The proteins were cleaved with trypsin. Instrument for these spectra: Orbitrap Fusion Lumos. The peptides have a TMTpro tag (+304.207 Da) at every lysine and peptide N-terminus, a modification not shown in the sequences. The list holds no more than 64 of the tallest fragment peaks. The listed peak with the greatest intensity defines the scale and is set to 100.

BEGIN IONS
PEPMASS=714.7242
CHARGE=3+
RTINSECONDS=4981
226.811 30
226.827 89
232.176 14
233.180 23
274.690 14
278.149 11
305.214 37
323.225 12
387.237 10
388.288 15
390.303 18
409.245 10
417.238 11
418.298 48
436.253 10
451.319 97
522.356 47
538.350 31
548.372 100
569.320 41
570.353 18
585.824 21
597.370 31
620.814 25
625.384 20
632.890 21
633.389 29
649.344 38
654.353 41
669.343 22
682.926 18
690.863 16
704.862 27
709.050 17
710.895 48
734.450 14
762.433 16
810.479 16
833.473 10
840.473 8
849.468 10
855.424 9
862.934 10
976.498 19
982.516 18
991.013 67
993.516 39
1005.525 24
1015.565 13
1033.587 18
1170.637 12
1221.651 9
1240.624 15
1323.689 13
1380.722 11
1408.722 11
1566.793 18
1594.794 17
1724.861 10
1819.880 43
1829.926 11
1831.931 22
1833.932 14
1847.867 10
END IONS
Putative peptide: unassigned
Neutral mass: 2141.151 Da